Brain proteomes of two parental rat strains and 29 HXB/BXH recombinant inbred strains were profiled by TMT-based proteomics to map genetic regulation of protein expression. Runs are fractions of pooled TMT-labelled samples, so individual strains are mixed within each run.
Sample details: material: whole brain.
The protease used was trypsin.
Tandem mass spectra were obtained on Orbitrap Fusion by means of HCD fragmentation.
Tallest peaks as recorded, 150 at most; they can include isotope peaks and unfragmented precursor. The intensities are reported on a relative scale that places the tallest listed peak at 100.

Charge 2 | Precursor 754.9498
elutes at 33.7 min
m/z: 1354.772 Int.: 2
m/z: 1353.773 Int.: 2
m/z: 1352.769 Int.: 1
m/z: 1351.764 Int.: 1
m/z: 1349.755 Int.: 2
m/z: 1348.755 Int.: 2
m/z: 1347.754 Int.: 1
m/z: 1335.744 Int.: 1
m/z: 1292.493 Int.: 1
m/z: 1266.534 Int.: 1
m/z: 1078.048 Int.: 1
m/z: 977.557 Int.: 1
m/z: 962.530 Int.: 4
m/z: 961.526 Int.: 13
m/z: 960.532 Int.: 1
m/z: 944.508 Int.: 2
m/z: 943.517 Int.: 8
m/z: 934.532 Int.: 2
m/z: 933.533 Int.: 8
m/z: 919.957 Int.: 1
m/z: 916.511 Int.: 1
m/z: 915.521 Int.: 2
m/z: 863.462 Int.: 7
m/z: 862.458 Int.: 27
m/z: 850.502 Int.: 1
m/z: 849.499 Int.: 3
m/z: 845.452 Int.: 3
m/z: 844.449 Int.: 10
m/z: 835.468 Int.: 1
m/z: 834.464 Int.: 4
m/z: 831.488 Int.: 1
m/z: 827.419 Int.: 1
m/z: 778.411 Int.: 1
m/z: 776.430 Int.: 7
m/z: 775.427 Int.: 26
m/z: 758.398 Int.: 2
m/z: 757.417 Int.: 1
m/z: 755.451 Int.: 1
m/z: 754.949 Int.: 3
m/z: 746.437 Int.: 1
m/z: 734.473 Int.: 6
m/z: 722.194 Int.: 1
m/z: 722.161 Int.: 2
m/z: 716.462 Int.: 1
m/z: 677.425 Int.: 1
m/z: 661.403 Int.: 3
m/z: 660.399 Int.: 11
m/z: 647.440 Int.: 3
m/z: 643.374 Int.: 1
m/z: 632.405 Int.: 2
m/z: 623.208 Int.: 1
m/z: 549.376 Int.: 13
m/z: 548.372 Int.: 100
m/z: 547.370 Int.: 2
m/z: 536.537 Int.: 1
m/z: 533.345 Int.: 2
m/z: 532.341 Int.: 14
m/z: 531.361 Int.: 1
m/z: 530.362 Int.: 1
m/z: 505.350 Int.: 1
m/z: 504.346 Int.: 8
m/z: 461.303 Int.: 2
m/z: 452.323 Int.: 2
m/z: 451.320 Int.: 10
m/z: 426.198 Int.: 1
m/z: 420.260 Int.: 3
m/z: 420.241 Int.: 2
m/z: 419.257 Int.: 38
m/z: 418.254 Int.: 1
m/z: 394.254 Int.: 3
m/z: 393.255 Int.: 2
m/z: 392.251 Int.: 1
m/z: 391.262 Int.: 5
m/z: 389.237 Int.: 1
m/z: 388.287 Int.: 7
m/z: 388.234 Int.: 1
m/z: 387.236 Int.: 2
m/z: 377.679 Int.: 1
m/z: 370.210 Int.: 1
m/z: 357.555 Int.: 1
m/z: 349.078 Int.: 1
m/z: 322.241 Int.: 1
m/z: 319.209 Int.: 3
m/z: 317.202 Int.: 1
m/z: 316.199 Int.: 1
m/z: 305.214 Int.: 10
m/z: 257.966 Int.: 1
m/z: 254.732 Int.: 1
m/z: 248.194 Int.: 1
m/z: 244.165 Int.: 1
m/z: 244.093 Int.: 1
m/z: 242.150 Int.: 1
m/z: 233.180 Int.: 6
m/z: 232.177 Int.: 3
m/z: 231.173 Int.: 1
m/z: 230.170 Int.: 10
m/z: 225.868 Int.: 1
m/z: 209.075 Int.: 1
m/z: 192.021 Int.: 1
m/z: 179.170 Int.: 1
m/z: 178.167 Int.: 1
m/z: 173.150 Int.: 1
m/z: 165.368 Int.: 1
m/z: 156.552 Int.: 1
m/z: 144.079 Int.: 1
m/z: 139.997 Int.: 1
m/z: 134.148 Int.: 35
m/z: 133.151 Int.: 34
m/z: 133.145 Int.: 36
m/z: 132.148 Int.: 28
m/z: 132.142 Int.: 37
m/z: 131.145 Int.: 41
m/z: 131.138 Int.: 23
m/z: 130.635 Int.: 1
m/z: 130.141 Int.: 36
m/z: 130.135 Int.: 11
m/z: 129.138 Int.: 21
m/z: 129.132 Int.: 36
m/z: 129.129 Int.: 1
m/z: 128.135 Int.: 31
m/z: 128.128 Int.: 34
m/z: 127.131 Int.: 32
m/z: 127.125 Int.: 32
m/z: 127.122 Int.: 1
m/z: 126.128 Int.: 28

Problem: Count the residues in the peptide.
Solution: Number of residues: 8.

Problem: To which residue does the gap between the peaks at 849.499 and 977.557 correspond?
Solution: Taking the difference yields 128.058, in agreement with glutamine (Q), residue mass 128.059.

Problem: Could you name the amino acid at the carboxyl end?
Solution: Lysine, symbol K.

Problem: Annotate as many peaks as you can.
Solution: y1 (451.320), y2 (548.372), y3 (647.440), y4 (734.473), y5 (849.499), y6 (977.557), b1 (419.257), b2 (532.341), b3 (660.399), b4 (775.427), b5 (862.458), b6 (961.526), y2-H2O (530.362), y4-H2O (716.462), y5-H2O (831.488), y6-NH3 (960.532), b3-NH3 (643.374), b4-H2O (757.417), b4-NH3 (758.398), b5-H2O (844.449), b6-H2O (943.517), b6-NH3 (944.508), a1 (391.262), a2 (504.346), a3 (632.405), a5 (834.464), a6 (933.533), prec-NH3++ (746.437), prec++ (754.949), int. IQ (242.150), int. QD (244.093), cleaved tag (305.214), reporter ion (126.128), reporter ion (127.122), reporter ion (127.125), reporter ion (127.131), reporter ion (128.128), reporter ion (128.135), reporter ion (129.129), reporter ion (129.132), reporter ion (129.138), reporter ion (130.135), reporter ion (130.141), reporter ion (131.138), reporter ion (131.145), reporter ion (132.142), reporter ion (132.148), reporter ion (133.145), reporter ion (133.151), reporter ion (134.148), b1 isotope (420.260), y1 isotope (452.323), a2 isotope (505.350), y2-H2O isotope (531.361), b2 isotope (533.345), y2 isotope (549.376), b3 isotope (661.403), prec++ isotope (755.451), b4 isotope (776.430), a5 isotope (835.468), b5-H2O isotope (845.452), y5 isotope (850.502), b5 isotope (863.462), a6 isotope (934.532), b6 isotope (962.530)

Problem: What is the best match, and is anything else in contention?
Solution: (+304.21)-NIQDSVPK(+304.21) - confident